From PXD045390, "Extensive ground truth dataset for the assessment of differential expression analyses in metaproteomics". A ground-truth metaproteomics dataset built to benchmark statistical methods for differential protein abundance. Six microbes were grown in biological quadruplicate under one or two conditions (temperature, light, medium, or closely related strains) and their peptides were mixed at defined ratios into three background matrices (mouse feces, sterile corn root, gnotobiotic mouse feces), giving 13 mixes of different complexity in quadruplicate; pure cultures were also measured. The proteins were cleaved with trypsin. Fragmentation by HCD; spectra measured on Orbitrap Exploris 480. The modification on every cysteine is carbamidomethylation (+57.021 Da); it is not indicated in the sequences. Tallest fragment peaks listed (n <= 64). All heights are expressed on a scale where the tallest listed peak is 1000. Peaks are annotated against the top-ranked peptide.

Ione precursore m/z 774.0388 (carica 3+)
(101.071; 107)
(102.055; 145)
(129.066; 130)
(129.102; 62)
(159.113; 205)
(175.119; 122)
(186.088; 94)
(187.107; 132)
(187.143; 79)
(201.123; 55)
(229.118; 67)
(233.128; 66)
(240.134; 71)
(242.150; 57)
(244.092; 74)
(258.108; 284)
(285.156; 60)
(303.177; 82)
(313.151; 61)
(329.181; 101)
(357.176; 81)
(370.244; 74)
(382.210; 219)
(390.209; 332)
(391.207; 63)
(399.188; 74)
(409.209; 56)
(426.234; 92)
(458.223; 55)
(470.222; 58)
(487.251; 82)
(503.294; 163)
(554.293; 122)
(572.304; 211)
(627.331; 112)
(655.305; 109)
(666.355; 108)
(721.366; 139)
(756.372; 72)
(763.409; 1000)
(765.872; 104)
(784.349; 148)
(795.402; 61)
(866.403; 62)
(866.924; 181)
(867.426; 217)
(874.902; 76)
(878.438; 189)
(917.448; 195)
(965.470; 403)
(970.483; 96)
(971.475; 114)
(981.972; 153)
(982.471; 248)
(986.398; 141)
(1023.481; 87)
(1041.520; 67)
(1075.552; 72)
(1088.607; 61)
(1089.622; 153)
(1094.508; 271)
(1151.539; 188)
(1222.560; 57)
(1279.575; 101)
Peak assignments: y1 +R (175.12), y2 +Q (303.18), y3 +S (390.21), y4 +L (503.29), y5 +Y (666.36), y6 +P (763.41), y6^2+ (382.21), y7 +D (878.44), y8 +S (965.47), y9 +E (1094.51), y10 +Q (1222.56), y11 +G (1279.58), y16^2+ (874.90), b2 +SV (187.11), b6 (572.30), b10 (970.48), b11 +A (1041.52), y16-NH3^2+ (866.40), b4-H2O (313.15), b5-H2O (426.23), b6-H2O (554.29), a2 (159.11), int. AG (129.07), int. GQ (186.09), int. SL (201.12), int. LQ (242.15), int. QE (258.11), int. SLQ (329.18), int. PTAE (399.19), int. PTAEA (470.22), imm(Q) (101.07), imm(E) (102.06)
First choice: SVGSLQPTAEAGQESDPYLSQR - 99%
Modified residues: none
Mass error: -1.4 ppm
Share of listed intensity explained: 61%
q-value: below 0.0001
Organism: Rhizobium johnstonii
Precursor neutral mass: 2319.095 Da
Order taken from the database: S1-V2, G3-Q6, P7-E10